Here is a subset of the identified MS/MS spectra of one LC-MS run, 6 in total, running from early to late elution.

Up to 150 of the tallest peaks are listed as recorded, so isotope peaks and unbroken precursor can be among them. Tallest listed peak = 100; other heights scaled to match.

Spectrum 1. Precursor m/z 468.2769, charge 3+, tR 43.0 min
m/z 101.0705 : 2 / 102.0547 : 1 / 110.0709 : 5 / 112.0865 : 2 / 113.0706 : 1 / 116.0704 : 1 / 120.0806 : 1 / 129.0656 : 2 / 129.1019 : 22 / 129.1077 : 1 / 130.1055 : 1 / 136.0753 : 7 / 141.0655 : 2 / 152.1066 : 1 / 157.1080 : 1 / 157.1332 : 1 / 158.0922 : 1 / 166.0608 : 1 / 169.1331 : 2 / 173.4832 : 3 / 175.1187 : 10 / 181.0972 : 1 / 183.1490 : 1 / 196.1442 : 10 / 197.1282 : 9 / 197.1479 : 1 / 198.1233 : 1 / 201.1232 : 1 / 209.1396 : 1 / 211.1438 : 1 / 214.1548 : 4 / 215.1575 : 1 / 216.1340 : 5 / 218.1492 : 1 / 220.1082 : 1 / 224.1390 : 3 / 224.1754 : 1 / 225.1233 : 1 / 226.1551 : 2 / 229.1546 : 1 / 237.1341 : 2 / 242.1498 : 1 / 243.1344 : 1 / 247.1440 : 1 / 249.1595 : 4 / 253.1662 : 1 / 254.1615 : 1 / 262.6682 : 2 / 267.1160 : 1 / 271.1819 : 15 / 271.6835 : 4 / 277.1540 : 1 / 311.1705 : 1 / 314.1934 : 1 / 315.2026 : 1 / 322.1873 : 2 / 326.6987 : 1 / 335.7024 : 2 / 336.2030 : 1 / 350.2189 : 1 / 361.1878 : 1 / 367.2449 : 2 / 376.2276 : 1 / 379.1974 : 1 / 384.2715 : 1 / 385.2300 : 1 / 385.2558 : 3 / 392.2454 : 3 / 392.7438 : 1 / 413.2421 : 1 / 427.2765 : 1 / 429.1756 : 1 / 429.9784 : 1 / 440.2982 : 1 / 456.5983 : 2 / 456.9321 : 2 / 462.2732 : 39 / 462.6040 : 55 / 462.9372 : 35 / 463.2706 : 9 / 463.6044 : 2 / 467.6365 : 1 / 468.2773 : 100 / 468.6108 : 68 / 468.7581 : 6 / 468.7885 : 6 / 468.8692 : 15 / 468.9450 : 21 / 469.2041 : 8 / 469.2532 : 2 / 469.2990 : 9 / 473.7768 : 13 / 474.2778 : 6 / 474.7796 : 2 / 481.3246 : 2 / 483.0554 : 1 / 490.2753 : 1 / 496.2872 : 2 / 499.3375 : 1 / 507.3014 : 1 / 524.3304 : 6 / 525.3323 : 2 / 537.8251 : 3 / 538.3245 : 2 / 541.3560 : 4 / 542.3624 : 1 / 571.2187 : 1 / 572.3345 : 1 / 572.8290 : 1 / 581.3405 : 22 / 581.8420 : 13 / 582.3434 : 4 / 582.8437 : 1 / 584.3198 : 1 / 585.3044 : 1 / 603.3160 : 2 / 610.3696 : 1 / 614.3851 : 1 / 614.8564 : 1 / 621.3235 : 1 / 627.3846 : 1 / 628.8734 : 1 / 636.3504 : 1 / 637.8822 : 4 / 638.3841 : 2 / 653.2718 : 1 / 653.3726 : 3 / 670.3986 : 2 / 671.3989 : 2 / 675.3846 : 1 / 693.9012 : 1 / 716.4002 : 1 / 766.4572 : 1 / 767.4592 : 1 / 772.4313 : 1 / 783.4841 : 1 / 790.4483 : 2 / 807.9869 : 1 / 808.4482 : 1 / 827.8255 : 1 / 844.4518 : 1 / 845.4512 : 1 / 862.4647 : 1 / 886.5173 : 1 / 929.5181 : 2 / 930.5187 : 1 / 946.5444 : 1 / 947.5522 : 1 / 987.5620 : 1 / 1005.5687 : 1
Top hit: QLSKYIEPLRR (near certain)
Peak identities:
175.12: y1
541.36: y4
271.18: y4²⁺
670.40: y5
335.70: y5²⁺
783.48: y6
392.25: y6²⁺
946.54: y7
473.78: y7²⁺
537.83: y8²⁺
581.34: y9²⁺
637.88: y10²⁺
242.15: b2
862.46: b7
614.86: b10²⁺
157.11: y1-H2O
158.09: y1-NH3
314.19: y2-NH3
427.28: y3-NH3
524.33: y4-NH3
262.67: y4-NH3²⁺
653.37: y5-NH3
326.70: y5-H2O²⁺
766.46: y6-NH3
929.52: y7-NH3
572.33: y9-H2O²⁺
572.83: y9-NH3²⁺
628.87: y10-H2O²⁺
224.14: b2-H2O
225.12: b2-NH3
311.17: b3-H2O
603.32: b5-NH3
716.40: b6-NH3
844.45: b7-H2O
101.07: a1
214.15: a2
462.27: parent-H2O³⁺
462.60: parent-NH3³⁺
468.28: parent³⁺
183.15: int. PL-CO
198.12: int. SK-H2O
201.12: int. LS
211.14: int. PL
216.13: int. SK
243.13: int. IE
249.16: int. YI-CO
277.15: int. YI
361.19: int. SKY-H2O
367.24: int. PLR
379.20: int. SKY
496.29: int. EPLR
102.05: E immonium
112.09: R-NH3 immonium
136.08: Y immonium
215.16: a2 M+1
271.68: y4²⁺ M+1
336.20: y5²⁺ M+1
392.74: y6²⁺ M+1
462.94: parent-NH3³⁺ M+1
463.27: parent-NH3³⁺ M+2
463.60: parent-NH3³⁺ M+3
468.61: parent³⁺ M+1
474.28: y7²⁺ M+1
474.78: y7²⁺ M+2
525.33: y4-NH3 M+1
538.32: y8²⁺ M+1
542.36: y4 M+1
581.84: y9²⁺ M+1
582.34: y9²⁺ M+2
582.84: y9²⁺ M+3
638.38: y10²⁺ M+1
671.40: y5 M+1
767.46: y6-NH3 M+1
845.45: b7-H2O M+1
930.52: y7-NH3 M+1
947.55: y7 M+1

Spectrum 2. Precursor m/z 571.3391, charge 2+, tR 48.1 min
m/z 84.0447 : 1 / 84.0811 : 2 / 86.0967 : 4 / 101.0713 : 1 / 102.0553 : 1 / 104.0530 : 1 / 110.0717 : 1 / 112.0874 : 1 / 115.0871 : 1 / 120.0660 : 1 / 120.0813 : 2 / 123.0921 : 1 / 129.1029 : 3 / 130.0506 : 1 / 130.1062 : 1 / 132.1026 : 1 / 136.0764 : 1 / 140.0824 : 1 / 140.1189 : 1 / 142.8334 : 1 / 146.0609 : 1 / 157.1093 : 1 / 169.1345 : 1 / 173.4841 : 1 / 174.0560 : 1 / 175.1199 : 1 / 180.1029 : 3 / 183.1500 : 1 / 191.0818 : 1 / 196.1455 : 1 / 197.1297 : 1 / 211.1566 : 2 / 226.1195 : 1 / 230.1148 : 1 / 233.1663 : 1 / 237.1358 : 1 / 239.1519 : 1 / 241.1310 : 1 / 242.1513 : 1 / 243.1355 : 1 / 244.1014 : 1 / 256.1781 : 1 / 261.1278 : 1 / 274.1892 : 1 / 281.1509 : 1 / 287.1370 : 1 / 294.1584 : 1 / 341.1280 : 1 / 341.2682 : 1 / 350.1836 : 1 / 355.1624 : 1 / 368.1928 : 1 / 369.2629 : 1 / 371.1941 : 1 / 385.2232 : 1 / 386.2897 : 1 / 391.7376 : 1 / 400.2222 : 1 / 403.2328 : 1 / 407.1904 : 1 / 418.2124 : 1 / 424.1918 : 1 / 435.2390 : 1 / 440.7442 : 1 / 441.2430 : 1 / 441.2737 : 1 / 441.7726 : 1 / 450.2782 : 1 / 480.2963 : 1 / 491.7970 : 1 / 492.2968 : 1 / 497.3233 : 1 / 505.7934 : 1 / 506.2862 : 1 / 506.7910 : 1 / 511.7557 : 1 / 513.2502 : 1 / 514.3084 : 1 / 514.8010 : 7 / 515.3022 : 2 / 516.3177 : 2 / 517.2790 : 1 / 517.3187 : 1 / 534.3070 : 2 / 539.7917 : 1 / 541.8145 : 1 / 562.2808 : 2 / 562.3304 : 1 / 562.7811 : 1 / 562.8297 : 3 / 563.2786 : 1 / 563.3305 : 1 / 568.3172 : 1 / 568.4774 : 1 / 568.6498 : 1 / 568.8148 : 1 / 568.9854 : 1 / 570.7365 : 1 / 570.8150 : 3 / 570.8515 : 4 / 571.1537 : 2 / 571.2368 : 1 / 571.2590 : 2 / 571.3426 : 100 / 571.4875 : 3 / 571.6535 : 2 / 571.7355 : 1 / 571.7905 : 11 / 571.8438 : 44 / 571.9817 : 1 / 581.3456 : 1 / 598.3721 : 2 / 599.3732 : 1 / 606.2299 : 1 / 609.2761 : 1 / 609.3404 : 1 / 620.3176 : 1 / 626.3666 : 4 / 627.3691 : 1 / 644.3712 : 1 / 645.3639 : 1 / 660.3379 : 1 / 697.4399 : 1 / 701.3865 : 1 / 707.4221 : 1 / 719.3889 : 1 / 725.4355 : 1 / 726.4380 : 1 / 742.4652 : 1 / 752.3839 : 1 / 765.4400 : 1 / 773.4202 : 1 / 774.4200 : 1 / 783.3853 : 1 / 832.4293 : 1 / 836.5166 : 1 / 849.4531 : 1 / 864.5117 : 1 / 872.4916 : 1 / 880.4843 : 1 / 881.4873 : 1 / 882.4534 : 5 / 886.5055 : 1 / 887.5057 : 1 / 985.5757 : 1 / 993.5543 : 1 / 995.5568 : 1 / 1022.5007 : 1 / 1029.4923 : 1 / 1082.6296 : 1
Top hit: RVLQEVREL (near certain)
Peak identities:
132.10: y1
516.32: y4
645.36: y5
773.42: y6
886.51: y7
985.58: y8
256.18: b2
369.26: b3
497.32: b4
626.37: b5
725.44: b6
441.27: b7²⁺
505.79: b8²⁺
243.14: y2-H2O
400.22: y3-NH3
435.24: y7-NH3²⁺
239.15: b2-NH3
480.30: b4-NH3
609.34: b5-NH3
707.42: b6-H2O
864.51: b7-NH3
993.55: b8-NH3
341.27: a3
598.37: a5
697.44: a6
562.83: parent-NH3²⁺
571.34: parent²⁺
371.19: int. LQE
385.22: int. EVR
84.04: E-H2O immonium
86.10: L/I immonium
101.07: Q immonium
102.06: E immonium
112.09: R-NH3 immonium
441.77: b7²⁺ M+1
517.32: y4 M+1
563.33: parent-NH3²⁺ M+1
599.37: a5 M+1
627.37: b5 M+1
726.44: b6 M+1
774.42: y6 M+1
887.51: y7 M+1
Probably co-isolated: LM[Oxidation]YGQPYRV, 2+, precursor 571.79. Ions: b2 261.13, y2 274.19, b3 424.19, y4 534.31, b5 609.28, y6 719.39, y7 882.45, y8 1029.49

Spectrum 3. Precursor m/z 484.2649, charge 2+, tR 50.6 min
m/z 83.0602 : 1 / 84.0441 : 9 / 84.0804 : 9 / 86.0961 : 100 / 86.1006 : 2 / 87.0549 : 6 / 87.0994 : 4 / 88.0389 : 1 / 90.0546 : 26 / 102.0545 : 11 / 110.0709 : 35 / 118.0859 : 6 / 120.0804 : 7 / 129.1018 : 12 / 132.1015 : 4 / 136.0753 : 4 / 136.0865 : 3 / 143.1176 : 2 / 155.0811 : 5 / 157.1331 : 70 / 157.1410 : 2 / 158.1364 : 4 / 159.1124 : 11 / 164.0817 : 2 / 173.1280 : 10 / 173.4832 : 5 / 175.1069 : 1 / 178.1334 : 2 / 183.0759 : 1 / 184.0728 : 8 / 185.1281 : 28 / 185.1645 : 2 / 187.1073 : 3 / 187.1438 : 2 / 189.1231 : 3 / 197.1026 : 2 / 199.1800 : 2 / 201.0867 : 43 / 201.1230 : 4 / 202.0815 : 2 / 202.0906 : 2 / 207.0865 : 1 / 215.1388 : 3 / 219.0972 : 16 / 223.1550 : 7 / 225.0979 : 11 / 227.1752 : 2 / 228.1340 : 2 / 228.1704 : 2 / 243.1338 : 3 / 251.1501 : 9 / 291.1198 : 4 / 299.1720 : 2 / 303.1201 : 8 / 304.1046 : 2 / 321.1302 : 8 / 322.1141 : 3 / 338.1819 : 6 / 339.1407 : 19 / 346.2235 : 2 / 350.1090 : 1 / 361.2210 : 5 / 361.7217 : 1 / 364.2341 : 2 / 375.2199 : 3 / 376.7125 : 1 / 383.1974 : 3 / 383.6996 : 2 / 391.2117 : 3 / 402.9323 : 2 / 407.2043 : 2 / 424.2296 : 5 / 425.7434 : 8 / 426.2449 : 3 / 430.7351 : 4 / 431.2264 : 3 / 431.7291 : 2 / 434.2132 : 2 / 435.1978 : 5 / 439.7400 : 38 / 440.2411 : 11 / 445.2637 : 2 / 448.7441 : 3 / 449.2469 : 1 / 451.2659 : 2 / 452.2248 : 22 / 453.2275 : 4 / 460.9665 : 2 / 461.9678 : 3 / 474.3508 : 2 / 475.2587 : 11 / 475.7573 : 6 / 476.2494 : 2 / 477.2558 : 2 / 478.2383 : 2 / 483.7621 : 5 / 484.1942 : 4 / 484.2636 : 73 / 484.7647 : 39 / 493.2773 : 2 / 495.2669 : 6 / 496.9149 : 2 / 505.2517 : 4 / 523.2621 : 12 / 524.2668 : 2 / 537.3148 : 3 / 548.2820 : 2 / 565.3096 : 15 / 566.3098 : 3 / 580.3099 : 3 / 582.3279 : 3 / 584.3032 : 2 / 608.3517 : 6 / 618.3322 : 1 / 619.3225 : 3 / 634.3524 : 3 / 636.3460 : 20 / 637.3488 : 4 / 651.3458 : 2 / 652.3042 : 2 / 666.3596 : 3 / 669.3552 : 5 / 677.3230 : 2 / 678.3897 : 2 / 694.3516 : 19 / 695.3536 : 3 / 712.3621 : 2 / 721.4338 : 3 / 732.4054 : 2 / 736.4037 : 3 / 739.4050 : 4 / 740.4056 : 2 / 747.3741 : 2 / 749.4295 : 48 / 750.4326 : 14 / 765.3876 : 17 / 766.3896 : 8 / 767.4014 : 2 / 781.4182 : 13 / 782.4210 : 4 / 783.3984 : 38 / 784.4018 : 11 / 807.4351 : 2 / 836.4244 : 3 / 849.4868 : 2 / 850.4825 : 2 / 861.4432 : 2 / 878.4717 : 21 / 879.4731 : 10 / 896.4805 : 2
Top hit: ALNSHLLEA (near certain)
Peak identities:
90.05: y1
219.10: y2
445.26: y4
582.33: y5
669.36: y6
783.40: y7
896.48: y8
448.74: y8²⁺
185.13: b2
299.17: b3
523.26: b5
636.35: b6
749.43: b7
375.22: b7²⁺
878.47: b8
439.74: b8²⁺
201.09: y2-H2O
651.35: y6-H2O
765.39: y7-H2O
383.20: y7-H2O²⁺
505.25: b5-H2O
618.33: b6-H2O
619.32: b6-NH3
732.41: b7-NH3
861.44: b8-NH3
430.74: b8-H2O²⁺
431.23: b8-NH3²⁺
157.13: a2
495.27: a5
608.35: a6
721.43: a7
850.48: a8
475.26: parent-H2O²⁺
484.26: parent²⁺
184.07: int. NS-H2O
197.10: int. SH-CO
199.18: int. LL-CO
202.08: int. NS
207.09: int. SH-H2O
215.14: int. LE-CO
223.16: int. HL-CO
225.10: int. SH
227.18: int. LL
228.13: int. LN
243.13: int. LE
251.15: int. HL
321.13: int. NSH-H2O
338.18: int. SHL
339.14: int. NSH
364.23: int. HLL
451.27: int. SHLL
452.22: int. LNSH
493.28: int. HLLE
84.04: E-H2O immonium
86.10: L/I immonium
87.05: N immonium
102.05: E immonium
110.07: H immonium
87.10: L/I immonium M+1
158.14: a2 M+1
202.09: y2-H2O M+1
383.70: y7-H2O²⁺ M+1
431.73: b8-NH3²⁺ M+1
440.24: b8²⁺ M+1
449.25: y8²⁺ M+1
453.23: int. LNSH M+1
475.76: parent-H2O²⁺ M+1
484.76: parent²⁺ M+1
524.27: b5 M+1
637.35: b6 M+1
750.43: b7 M+1
766.39: y7-H2O M+1
784.40: y7 M+1
879.47: b8 M+1

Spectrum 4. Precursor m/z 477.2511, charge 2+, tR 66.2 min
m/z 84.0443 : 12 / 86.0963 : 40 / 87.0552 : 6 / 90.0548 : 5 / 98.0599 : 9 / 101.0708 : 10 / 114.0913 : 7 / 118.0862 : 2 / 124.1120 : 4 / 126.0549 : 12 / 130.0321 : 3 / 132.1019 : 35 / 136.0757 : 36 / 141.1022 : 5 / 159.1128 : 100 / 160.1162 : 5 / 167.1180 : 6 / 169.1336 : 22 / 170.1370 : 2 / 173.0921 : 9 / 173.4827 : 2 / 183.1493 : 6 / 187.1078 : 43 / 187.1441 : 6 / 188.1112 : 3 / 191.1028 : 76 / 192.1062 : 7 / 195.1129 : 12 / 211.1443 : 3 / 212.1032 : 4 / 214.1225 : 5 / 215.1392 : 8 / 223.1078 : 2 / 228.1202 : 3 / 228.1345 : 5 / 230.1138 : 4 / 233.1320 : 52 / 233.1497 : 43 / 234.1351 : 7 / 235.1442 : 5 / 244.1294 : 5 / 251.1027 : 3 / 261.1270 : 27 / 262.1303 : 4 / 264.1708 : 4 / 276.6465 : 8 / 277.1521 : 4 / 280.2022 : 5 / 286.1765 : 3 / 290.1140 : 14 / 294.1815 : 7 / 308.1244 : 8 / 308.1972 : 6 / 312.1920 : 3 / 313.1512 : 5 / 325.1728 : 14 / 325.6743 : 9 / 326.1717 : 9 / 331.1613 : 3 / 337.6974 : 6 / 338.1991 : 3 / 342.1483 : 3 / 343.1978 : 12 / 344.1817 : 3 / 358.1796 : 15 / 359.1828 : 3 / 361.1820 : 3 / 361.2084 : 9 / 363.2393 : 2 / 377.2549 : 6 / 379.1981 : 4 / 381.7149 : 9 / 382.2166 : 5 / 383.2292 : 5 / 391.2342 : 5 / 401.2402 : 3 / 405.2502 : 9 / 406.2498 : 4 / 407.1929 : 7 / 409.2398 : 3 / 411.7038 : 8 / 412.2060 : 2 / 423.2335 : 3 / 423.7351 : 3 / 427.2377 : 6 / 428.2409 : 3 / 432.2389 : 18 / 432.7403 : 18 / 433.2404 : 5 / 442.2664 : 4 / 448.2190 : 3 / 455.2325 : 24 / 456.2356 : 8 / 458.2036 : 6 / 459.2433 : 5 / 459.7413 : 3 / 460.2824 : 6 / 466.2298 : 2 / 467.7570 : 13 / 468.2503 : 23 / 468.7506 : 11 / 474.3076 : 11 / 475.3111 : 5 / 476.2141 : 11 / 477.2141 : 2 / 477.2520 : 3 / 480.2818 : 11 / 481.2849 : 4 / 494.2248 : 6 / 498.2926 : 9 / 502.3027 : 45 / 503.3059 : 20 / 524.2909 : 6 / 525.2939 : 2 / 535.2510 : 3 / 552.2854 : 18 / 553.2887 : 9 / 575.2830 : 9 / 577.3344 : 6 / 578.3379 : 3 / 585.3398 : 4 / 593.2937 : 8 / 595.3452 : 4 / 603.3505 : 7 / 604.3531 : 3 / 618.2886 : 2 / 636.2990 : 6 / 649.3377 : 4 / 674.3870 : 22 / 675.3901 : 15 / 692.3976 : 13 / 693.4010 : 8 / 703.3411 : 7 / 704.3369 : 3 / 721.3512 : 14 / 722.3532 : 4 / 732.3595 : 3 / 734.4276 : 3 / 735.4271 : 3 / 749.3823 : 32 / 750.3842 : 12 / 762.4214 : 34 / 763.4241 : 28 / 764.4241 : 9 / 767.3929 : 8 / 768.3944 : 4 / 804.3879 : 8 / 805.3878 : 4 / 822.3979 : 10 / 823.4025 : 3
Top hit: SVGSYVQTL (near certain)
Peak identities:
132.10: y1
233.15: y2
361.21: y3
767.39: y7
187.11: b2
244.13: b3
331.16: b4
494.22: b5
593.29: b6
721.35: b7
822.40: b8
114.09: y1-H2O
215.14: y2-H2O
343.20: y3-H2O
344.18: y3-NH3
442.27: y4-H2O
749.38: y7-H2O
313.15: b4-H2O
575.28: b6-H2O
703.34: b7-H2O
804.39: b8-H2O
159.11: a2
466.23: a5
468.25: parent-H2O²⁺
477.25: parent²⁺
290.11: int. GSY-H2O
308.12: int. GSY
407.19: int. VGSY
84.04: Q-NH3 immonium
86.10: L/I immonium
101.07: Q immonium
136.08: Y immonium
160.12: a2 M+1
188.11: b2 M+1
468.75: parent-H2O²⁺ M+1
722.35: b7 M+1
750.38: y7-H2O M+1
768.39: y7 M+1
805.39: b8-H2O M+1
823.40: b8 M+1
Probably co-isolated: M[Oxidation]LPPPPLTA, 2+, precursor 476.76. Ions: y1 90.05, y2 191.10, b2 261.13, b3 358.18, y4 401.24, b4 455.23, y5 498.29, b5 552.29, y6 595.35, b6 649.34, y7 692.40, b7 762.42

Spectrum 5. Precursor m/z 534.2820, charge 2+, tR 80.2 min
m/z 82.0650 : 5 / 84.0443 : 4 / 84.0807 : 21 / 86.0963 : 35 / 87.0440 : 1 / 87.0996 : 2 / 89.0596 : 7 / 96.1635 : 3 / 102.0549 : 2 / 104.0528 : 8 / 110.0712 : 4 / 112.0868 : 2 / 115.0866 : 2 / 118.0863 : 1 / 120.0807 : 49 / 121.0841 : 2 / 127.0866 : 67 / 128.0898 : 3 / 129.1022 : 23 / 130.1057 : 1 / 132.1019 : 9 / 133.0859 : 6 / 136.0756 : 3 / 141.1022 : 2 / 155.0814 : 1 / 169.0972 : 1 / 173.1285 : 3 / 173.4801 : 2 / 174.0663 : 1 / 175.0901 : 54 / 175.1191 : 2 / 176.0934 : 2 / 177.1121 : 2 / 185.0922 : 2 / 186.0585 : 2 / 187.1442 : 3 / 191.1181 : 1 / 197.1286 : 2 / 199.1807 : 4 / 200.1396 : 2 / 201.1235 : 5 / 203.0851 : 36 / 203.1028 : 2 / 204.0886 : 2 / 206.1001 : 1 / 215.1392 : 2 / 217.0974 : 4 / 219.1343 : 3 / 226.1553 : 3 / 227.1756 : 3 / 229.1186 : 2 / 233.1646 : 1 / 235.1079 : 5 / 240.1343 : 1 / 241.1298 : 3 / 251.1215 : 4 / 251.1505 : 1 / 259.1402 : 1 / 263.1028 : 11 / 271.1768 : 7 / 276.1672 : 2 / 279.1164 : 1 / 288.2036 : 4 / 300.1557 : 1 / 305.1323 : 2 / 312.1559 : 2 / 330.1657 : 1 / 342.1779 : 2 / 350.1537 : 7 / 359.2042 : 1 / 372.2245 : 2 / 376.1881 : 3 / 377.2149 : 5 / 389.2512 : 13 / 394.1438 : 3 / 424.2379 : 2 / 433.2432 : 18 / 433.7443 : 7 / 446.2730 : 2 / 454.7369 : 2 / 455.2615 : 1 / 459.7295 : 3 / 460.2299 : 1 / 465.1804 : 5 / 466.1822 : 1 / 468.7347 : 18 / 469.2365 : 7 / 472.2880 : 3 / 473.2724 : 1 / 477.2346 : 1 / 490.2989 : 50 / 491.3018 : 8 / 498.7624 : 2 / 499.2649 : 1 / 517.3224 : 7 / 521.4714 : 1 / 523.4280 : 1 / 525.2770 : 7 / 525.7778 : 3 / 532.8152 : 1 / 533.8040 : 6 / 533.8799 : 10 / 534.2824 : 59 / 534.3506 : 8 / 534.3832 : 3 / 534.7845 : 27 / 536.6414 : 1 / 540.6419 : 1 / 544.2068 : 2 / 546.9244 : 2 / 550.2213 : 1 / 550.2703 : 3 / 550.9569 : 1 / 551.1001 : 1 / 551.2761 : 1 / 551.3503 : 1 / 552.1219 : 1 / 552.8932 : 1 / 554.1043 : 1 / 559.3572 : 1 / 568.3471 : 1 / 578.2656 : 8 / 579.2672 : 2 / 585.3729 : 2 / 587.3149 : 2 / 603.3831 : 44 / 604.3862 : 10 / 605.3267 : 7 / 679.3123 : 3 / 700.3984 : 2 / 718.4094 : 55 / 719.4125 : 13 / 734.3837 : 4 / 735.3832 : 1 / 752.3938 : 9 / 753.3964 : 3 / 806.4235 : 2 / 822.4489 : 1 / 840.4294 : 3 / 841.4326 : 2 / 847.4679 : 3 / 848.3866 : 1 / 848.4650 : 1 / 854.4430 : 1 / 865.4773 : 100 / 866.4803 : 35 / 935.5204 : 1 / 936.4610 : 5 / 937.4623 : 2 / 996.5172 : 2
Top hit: AMFDLTTRL (near certain)
Peak identities:
132.10: y1
288.20: y2
389.25: y3
490.30: y4
603.38: y5
718.41: y6
865.48: y7
433.24: y7²⁺
996.52: y8
498.76: y8²⁺
203.09: b2
350.15: b3
465.18: b4
578.27: b5
679.31: b6
936.46: b8
468.73: b8²⁺
271.18: y2-NH3
372.22: y3-NH3
472.29: y4-H2O
473.27: y4-NH3
585.37: y5-H2O
700.40: y6-H2O
847.47: y7-H2O
424.24: y7-H2O²⁺
459.73: b8-H2O²⁺
175.09: a2
550.27: a5
525.28: parent-H2O²⁺
534.28: parent²⁺
185.09: int. TT-H2O
187.14: int. LT-CO
197.13: int. LT-H2O
201.12: int. DL-CO
203.10: int. TT
215.14: int. LT
229.12: int. DL
235.11: int. FD-CO
251.12: int. MF-CO
263.10: int. FD
279.12: int. MF
312.16: int. DLT-H2O
330.17: int. DLT
359.20: int. TTR
376.19: int. FDL
394.14: int. MFD
477.23: int. FDLT
86.10: L/I immonium
104.05: M immonium
112.09: R-NH3 immonium
120.08: F immonium
87.10: L/I immonium M+1
121.08: F immonium M+1
176.09: a2 M+1
204.09: b2 M+1
433.74: y7²⁺ M+1
460.23: b8-H2O²⁺ M+1
466.18: b4 M+1
469.24: b8²⁺ M+1
491.30: y4 M+1
499.26: y8²⁺ M+1
525.78: parent-H2O²⁺ M+1
534.78: parent²⁺ M+1
551.28: a5 M+1
579.27: b5 M+1
604.39: y5 M+1
719.41: y6 M+1
848.47: y7-H2O M+1
866.48: y7 M+1
937.46: b8 M+1

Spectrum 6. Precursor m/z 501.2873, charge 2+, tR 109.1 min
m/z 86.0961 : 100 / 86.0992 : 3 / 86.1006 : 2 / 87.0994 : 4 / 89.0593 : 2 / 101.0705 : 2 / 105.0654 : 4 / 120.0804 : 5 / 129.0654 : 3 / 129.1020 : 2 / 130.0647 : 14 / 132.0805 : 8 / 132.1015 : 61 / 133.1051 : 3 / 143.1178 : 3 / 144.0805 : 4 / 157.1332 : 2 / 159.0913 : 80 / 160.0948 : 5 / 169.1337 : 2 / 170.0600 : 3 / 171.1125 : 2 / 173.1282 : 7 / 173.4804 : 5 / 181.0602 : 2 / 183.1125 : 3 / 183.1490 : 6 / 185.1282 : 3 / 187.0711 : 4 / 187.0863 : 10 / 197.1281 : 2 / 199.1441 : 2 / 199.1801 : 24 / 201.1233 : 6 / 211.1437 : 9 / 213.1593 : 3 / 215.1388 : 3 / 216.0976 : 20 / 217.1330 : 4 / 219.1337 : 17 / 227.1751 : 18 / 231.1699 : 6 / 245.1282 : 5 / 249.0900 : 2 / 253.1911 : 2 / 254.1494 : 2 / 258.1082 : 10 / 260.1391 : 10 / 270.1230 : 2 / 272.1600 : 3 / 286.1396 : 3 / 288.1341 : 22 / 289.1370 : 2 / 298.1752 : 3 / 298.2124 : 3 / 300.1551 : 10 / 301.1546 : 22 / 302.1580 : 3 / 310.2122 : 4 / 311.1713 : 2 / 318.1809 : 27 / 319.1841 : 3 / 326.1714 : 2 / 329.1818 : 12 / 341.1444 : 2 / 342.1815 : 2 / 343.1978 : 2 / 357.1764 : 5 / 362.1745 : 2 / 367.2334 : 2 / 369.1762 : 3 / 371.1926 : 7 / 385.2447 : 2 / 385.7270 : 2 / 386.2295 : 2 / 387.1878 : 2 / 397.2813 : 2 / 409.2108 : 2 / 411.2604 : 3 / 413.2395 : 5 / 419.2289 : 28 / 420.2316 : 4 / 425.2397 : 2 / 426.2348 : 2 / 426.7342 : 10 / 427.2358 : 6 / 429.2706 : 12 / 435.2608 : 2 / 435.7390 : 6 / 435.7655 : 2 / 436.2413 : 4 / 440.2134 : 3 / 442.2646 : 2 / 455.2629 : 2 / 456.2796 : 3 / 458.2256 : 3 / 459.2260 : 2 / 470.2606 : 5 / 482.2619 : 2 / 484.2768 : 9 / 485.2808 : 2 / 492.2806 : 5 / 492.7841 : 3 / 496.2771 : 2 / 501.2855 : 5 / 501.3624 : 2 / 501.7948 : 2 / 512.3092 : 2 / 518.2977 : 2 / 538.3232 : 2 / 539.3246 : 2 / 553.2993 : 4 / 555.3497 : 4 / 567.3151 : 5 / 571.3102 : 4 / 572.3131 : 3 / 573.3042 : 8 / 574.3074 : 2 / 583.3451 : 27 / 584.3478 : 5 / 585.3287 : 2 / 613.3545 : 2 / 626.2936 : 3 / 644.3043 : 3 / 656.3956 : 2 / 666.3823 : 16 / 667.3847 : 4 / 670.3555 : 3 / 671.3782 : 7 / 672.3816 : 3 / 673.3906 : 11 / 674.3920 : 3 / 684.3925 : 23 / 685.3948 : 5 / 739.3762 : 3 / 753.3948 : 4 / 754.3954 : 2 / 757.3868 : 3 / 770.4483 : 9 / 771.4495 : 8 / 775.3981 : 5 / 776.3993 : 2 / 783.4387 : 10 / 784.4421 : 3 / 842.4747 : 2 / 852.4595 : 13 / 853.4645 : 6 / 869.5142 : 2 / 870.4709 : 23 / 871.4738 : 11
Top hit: LLADAVTWL (near certain)
Peak identities:
132.10: y1
318.18: y2
419.23: y3
518.30: y4
775.40: y7
227.18: b2
298.21: b3
413.24: b4
484.28: b5
583.35: b6
684.39: b7
870.47: b8
757.39: y7-H2O
666.38: b7-H2O
852.46: b8-H2O
199.18: a2
385.24: a4
456.28: a5
555.35: a6
656.40: a7
842.47: a8
492.28: parent-H2O²⁺
501.29: parent²⁺
143.12: int. AV-CO
157.13: int. LA-CO
171.11: int. AV
173.13: int. VT-CO
183.11: int. VT-H2O
185.13: int. LA
187.07: int. AD
201.12: int. VT
254.15: int. AVT-H2O
258.11: int. ADA
260.14: int. TW-CO
270.12: int. TW-H2O
272.16: int. AVT
286.14: int. DAV
288.13: int. TW
300.16: int. LAD
357.18: int. ADAV
371.19: int. LADA
387.19: int. DAVT
86.10: L/I immonium
159.09: W immonium
87.10: L/I immonium M+1
133.11: y1 M+1
160.09: W immonium M+1
289.14: int. TW M+1
319.18: y2 M+1
420.23: y3 M+1
485.28: b5 M+1
492.78: parent-H2O²⁺ M+1
584.35: b6 M+1
667.38: b7-H2O M+1
685.39: b7 M+1
776.40: y7 M+1
853.46: b8-H2O M+1
871.47: b8 M+1

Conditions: Sample organism: Homo sapiens. Sample conditions: run type: fraction series; strain: SK-N-MC expressing HLA-A*02:01; material: cells; health: Ewing sarcoma; treatment: interferon gamma; dose: 100 IU/mL; time: 24 h; extract: HLA class I peptides (bb7.2 immunoprecipitation); fraction: 8. Digestion enzyme: none used. The spectra come from Orbitrap Fusion, and fragmentation was by HCD.